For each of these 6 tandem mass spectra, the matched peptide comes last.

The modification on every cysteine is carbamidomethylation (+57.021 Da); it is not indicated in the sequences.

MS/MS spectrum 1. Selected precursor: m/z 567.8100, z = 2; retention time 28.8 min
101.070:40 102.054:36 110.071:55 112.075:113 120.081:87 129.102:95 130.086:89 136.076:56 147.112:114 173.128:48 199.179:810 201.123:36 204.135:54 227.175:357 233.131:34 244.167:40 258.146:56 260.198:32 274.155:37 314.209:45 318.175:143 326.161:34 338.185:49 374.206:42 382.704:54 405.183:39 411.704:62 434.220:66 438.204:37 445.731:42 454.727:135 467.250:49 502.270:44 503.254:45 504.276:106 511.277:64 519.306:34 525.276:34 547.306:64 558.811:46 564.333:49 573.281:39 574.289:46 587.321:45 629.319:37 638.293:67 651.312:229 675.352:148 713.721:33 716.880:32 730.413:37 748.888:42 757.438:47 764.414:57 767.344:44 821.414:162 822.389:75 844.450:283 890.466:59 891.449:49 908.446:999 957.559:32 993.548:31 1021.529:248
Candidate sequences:
- ILSGIM[Oxidation]SVNGK - confident, 99%
Mods: oxidation on M6
Elemental formula: C48H87N13O16S
Monoisotopic mass: 1133.6114 Da
Measured neutral mass: 1133.605 Da
Peak assignments:
101.070 40 n/a
102.054 36 n/a
110.071 55 n/a
112.075 113 n/a
120.081 87 n/a
129.102 95 y1-H2O
130.086 89 y1-NH3
136.076 56 n/a
147.112 114 y1
173.128 48 internal LS-CO
199.179 810 a2
201.123 36 internal LS
204.135 54 y2
227.175 357 b2
233.131 34 n/a
244.167 40 n/a
258.146 56 internal LSG
260.198 32 n/a
274.155 37 n/a
314.209 45 b3
318.175 143 y3
326.161 34 y6^2+
338.185 49 n/a
374.206 42 n/a
382.704 54 y7^2+
405.183 39 n/a
411.704 62 n/a
434.220 66 n/a
438.204 37 n/a
445.731 42 n/a
454.727 135 y9^2+
467.250 49 n/a
502.270 44 y10-H2O^2+
503.254 45 n/a
504.276 106 y5
511.277 64 n/a
519.306 34 n/a
525.276 34 n/a
547.306 64 n/a
558.811 46 p-H2O^2+
564.333 49 n/a
573.281 39 n/a
574.289 46 n/a
587.321 45 n/a
629.319 37 n/a
638.293 67 n/a
651.312 229 y6
675.352 148 n/a
713.721 33 n/a
716.880 32 n/a
730.413 37 n/a
748.888 42 n/a
757.438 47 n/a
764.414 57 n/a
767.344 44 n/a
821.414 162 y8
822.389 75 n/a
844.450 283 y9-CH4SO
890.466 59 n/a
891.449 49 n/a
908.446 999 y9
957.559 32 n/a
993.548 31 n/a
1021.529 248 y10

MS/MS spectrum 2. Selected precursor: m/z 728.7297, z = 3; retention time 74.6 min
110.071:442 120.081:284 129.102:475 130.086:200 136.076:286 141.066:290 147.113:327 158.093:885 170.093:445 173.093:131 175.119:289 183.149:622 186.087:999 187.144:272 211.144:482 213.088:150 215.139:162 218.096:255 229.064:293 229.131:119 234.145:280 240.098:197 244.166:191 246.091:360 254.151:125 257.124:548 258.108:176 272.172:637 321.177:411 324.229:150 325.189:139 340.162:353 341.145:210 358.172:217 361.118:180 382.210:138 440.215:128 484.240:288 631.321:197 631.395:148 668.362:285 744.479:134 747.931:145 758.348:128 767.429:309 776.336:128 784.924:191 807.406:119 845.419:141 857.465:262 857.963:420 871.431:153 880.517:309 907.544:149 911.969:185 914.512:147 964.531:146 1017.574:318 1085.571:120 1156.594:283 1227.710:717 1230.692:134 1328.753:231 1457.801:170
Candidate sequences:
- NAATLGAQETPLHLVALYSSK - confident, 99%
Mods: none
Elemental formula: C97H158N26O31
Monoisotopic mass: 2183.1586 Da
Measured neutral mass: 2183.167 Da
Peak assignments:
110.071 442 imm. H
120.081 284 n/a
129.102 475 y1-H2O
130.086 200 y1-NH3
136.076 286 imm. Y
141.066 290 n/a
147.113 327 y1
158.093 885 a2
170.093 445 n/a
173.093 131 internal AT
175.119 289 n/a
183.149 622 internal PL-CO
186.087 999 b2
187.144 272 internal TL-CO
211.144 482 internal PL
213.088 150 n/a
215.139 162 internal TL
218.096 255 n/a
229.064 293 n/a
229.131 119 a3
234.145 280 y2
240.098 197 b3-NH3
244.166 191 n/a
246.091 360 n/a
254.151 125 n/a
257.124 548 b3
258.108 176 internal QE
272.172 637 n/a
321.177 411 y3
324.229 150 n/a
325.189 139 n/a
340.162 353 b4-H2O
341.145 210 b4-NH3
358.172 217 b4
361.118 180 n/a
382.210 138 n/a
440.215 128 n/a
484.240 288 y4
631.321 197 n/a
631.395 148 internal PLHLVA
668.362 285 y6
744.479 134 n/a
747.931 145 n/a
758.348 128 n/a
767.429 309 y7
776.336 128 n/a
784.924 191 y14-NH3^2+
807.406 119 n/a
845.419 141 n/a
857.465 262 y16^2+
857.963 420 y16^2+ isotope
871.431 153 n/a
880.517 309 y8
907.544 149 n/a
911.969 185 n/a
914.512 147 n/a
964.531 146 y18^2+
1017.574 318 y9
1085.571 120 n/a
1156.594 283 n/a
1227.710 717 y11
1230.692 134 n/a
1328.753 231 y12
1457.801 170 y13

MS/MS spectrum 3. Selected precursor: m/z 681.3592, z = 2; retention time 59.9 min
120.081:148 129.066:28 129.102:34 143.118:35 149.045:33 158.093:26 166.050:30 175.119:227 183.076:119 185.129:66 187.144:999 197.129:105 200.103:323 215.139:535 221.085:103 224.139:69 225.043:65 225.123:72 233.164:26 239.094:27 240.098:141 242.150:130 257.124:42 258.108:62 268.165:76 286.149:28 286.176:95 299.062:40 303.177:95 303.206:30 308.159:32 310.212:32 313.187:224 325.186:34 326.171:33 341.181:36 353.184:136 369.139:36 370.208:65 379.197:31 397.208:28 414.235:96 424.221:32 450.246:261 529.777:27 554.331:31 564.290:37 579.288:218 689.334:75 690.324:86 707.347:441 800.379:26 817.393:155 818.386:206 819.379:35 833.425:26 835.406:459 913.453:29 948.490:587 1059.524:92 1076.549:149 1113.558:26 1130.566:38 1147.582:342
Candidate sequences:
- TLAQLQQEFQR - confident, 99%
Mods: none
Elemental formula: C59H96N18O19
Monoisotopic mass: 1360.7099 Da
Measured neutral mass: 1360.704 Da
Peak assignments:
120.081 148 imm. F
129.066 28 n/a
129.102 34 n/a
143.118 35 n/a
149.045 33 n/a
158.093 26 y1-NH3
166.050 30 n/a
175.119 227 y1
183.076 119 n/a
185.129 66 internal LA
187.144 999 a2
197.129 105 b2-H2O
200.103 323 internal AQ
215.139 535 b2
221.085 103 n/a
224.139 69 n/a
225.043 65 n/a
225.123 72 n/a
233.164 26 n/a
239.094 27 n/a
240.098 141 internal QE-H2O
242.150 130 internal QL
257.124 42 internal QQ
258.108 62 internal QE
268.165 76 b3-H2O
286.149 28 y2-NH3
286.176 95 b3
299.062 40 n/a
303.177 95 y2
303.206 30 n/a
308.159 32 n/a
310.212 32 n/a
313.187 224 internal LAQ
325.186 34 n/a
326.171 33 n/a
341.181 36 n/a
353.184 136 n/a
369.139 36 n/a
370.208 65 internal QLQ
379.197 31 n/a
397.208 28 b4-NH3
414.235 96 b4
424.221 32 n/a
450.246 261 y3
529.777 27 y8-H2O^2+
554.331 31 n/a
564.290 37 n/a
579.288 218 y4
689.334 75 y5-H2O
690.324 86 y5-NH3
707.347 441 y5
800.379 26 n/a
817.393 155 y6-H2O
818.386 206 y6-NH3
819.379 35 n/a
833.425 26 n/a
835.406 459 y6
913.453 29 n/a
948.490 587 y7
1059.524 92 y8-NH3
1076.549 149 y8
1113.558 26 n/a
1130.566 38 y9-NH3
1147.582 342 y9

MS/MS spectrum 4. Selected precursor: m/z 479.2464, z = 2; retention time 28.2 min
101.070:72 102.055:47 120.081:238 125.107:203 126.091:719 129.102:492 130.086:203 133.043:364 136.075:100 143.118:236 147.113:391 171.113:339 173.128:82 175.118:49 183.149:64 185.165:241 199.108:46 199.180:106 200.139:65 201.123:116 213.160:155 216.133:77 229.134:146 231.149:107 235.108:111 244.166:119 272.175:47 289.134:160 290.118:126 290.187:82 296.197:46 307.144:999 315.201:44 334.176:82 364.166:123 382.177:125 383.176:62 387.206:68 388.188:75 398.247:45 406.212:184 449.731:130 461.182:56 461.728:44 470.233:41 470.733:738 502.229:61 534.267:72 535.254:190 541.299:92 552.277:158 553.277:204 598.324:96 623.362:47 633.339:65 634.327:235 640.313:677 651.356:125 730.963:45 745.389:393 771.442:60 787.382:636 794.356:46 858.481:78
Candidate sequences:
- [Acetyl]-KFSFVCK - confident, 99%
Mods: acetylation on the N-terminus
Elemental formula: C45H68N10O11S
Monoisotopic mass: 956.4790 Da
Measured neutral mass: 956.478 Da
Peak assignments:
101.070 72 n/a
102.055 47 n/a
120.081 238 imm. F
125.107 203 n/a
126.091 719 n/a
129.102 492 y1-H2O
130.086 203 y1-NH3
133.043 364 imm. C(cam)
136.075 100 n/a
143.118 236 a1
147.113 391 y1
171.113 339 b1
173.128 82 n/a
175.118 49 n/a
183.149 64 n/a
185.165 241 n/a
199.108 46 n/a
199.180 106 n/a
200.139 65 n/a
201.123 116 n/a
213.160 155 n/a
216.133 77 n/a
229.134 146 n/a
231.149 107 n/a
235.108 111 internal FS
244.166 119 n/a
272.175 47 n/a
289.134 160 y2-H2O
290.118 126 y2-NH3
290.187 82 a2
296.197 46 n/a
307.144 999 y2
315.201 44 n/a
334.176 82 internal SFV
364.166 123 internal FSF-H2O
382.177 125 internal FSF
383.176 62 n/a
387.206 68 b3-H2O
388.188 75 b3-NH3
398.247 45 n/a
406.212 184 y3
449.731 130 n/a
461.182 56 n/a
461.728 44 n/a
470.233 41 n/a
470.733 738 p-NH3^2+
502.229 61 n/a
534.267 72 b4-H2O
535.254 190 b4-NH3
541.299 92 n/a
552.277 158 b4
553.277 204 y4
598.324 96 n/a
623.362 47 n/a
633.339 65 b5-H2O
634.327 235 b5-NH3
640.313 677 y5
651.356 125 b5
730.963 45 n/a
745.389 393 n/a
771.442 60 n/a
787.382 636 y6
794.356 46 b6-NH3
858.481 78 n/a

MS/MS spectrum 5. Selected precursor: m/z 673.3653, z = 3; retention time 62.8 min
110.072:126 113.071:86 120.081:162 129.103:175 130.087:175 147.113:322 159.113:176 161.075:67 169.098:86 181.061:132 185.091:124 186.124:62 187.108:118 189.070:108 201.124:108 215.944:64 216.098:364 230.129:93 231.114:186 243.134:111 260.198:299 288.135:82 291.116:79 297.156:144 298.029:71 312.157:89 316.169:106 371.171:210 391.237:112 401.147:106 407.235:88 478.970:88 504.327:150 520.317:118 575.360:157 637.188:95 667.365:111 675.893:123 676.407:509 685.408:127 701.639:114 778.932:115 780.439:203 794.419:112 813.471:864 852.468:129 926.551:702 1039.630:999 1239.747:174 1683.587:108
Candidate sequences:
- VSQFGMETVILHTALMLK - confident, 99%
Mods: none
Elemental formula: C91H152N22O25S2
Monoisotopic mass: 2017.0740 Da
Measured neutral mass: 2017.074 Da
Peak assignments:
110.072 126 imm. H
113.071 86 n/a
120.081 162 imm. F
129.103 175 y1-H2O
130.087 175 y1-NH3
147.113 322 y1
159.113 176 a2
161.075 67 internal GM-CO
169.098 86 b2-H2O
181.061 132 n/a
185.091 124 n/a
186.124 62 n/a
187.108 118 b2
189.070 108 internal GM
201.124 108 internal TV
215.944 64 n/a
216.098 364 internal SQ
230.129 93 n/a
231.114 186 n/a
243.134 111 n/a
260.198 299 y2
288.135 82 n/a
291.116 79 n/a
297.156 144 b3-H2O
298.029 71 n/a
312.157 89 n/a
316.169 106 internal ALM
371.171 210 n/a
391.237 112 y3
401.147 106 n/a
407.235 88 y7^2+
478.970 88 n/a
504.327 150 y4
520.317 118 y9^2+
575.360 157 y5
637.188 95 n/a
667.365 111 p-H2O^3+
675.893 123 y12-H2O^2+
676.407 509 y6
685.408 127 n/a
701.639 114 n/a
778.932 115 y14^2+
780.439 203 n/a
794.419 112 n/a
813.471 864 y7
852.468 129 y15^2+
926.551 702 y8
1039.630 999 y9
1239.747 174 y11
1683.587 108 n/a

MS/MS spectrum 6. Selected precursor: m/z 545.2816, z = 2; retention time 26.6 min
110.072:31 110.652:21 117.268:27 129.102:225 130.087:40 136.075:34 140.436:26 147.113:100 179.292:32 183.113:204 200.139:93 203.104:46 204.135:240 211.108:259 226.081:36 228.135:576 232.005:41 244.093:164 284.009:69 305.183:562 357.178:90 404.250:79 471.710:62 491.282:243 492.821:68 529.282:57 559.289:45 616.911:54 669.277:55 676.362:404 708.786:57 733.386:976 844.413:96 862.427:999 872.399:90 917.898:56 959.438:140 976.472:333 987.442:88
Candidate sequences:
- LNEGGQSVTGK - confident, 99%
Mods: none
Elemental formula: C44H76N14O18
Monoisotopic mass: 1088.5462 Da
Measured neutral mass: 1088.549 Da
Peak assignments:
110.072 31 n/a
110.652 21 n/a
117.268 27 n/a
129.102 225 y1-H2O
130.087 40 y1-NH3
136.075 34 n/a
140.436 26 n/a
147.113 100 y1
179.292 32 n/a
183.113 204 n/a
200.139 93 a2
203.104 46 n/a
204.135 240 y2
211.108 259 b2-NH3
226.081 36 internal NE-H2O
228.135 576 b2
232.005 41 n/a
244.093 164 internal NE
284.009 69 n/a
305.183 562 y3
357.178 90 b3
404.250 79 y4
471.710 62 n/a
491.282 243 y5
492.821 68 n/a
529.282 57 n/a
559.289 45 n/a
616.911 54 n/a
669.277 55 n/a
676.362 404 y7
708.786 57 n/a
733.386 976 y8
844.413 96 y9-H2O
862.427 999 y9
872.399 90 n/a
917.898 56 n/a
959.438 140 y10-NH3
976.472 333 y10
987.442 88 n/a

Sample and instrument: The sample analysed here came from Homo sapiens. Precursor fragmentation: HCD.